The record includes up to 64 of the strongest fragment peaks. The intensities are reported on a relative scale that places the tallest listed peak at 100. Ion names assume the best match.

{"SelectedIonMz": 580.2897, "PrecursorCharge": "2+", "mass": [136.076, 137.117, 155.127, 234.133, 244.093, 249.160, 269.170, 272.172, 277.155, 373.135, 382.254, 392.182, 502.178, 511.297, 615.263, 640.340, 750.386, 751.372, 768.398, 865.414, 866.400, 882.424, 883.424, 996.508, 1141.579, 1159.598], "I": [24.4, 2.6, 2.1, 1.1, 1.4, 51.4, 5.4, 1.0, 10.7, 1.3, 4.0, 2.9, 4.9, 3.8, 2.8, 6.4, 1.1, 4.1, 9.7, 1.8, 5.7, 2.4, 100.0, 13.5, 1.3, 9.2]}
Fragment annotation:
mz,ion
155.127,y1+ +K[Label:13C(6)15N(2)]
269.170,y2+ +N
382.254,y3+ +L
511.297,y4+ +E
640.340,y5+ +E
768.398,y6+ +Q
883.424,y7+ +D
996.508,y8+ +I
277.155,b2+ +YI
392.182,b3+ +D
137.117,y1-H2O+
750.386,y6-H2O+
751.372,y6-NH3+
865.414,y7-H2O+
866.400,y7-NH3+
249.160,a2+
244.093,int(DQ)
373.135,int(DQE)
502.178,int(DQEE)
136.076,immonium Y
Assignment: YIDQEELNK[Label:13C(6)15N(2)]
Match confidence: very strong
Competing matches: none
Modifications: a heavy SILAC label on K9
Precursor error: +0.0 ppm
Backbone bonds with an ion: 8 of 8
Residues whose order the peaks leave open: none

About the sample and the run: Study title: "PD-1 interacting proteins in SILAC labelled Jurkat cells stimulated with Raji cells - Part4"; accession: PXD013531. Species: Homo sapiens. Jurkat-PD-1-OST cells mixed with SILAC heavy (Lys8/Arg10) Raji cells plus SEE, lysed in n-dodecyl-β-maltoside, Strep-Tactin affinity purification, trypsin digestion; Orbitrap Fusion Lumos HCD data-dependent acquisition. Protease for the digest: trypsin. Spectra were acquired on Orbitrap Fusion Lumos. The peak lists were processed by MaxQuant, which moves fragments of known charge to their 1+ m/z.